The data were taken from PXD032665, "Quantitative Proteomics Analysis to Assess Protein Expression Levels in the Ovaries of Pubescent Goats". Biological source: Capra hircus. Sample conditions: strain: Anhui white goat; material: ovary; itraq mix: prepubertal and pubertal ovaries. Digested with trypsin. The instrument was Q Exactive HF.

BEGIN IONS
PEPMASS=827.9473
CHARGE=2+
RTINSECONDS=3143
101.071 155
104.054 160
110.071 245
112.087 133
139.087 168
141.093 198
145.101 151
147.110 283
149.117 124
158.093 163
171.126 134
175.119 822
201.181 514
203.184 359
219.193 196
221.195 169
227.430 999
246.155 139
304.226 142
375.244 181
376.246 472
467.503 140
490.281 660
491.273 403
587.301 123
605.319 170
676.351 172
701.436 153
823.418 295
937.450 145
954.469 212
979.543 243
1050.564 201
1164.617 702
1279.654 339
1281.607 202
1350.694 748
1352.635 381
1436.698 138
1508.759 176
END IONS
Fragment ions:
y1 +R: 175.119
y2 +A: 246.155
y6: 701.436
y8 +FM: 979.543
y8^2: 490.281
y9 +A: 1050.564
y10 +N: 1164.617
y11 +D: 1279.654
b1 +[iTRAQ8plex]-A: 376.246
b2 +D: 491.273
b3 +N: 605.319
b4 +A: 676.351
b5 +F: 823.418
b6 +M: 954.469
y1-17: 158.093
b3-18: 587.301
b6-17: 937.450
Q immonium: 101.071
M immonium: 104.054
R-17 immonium: 112.087
Peptide call: [iTRAQ8plex]-ADNAFMLLTQAR (0.99)
Formula: C65[13C]7H119N20[15N]O21S | Intensity explained: 51% | Bond coverage: 8 of 11 | Precursor neutral mass: 1653.880 Da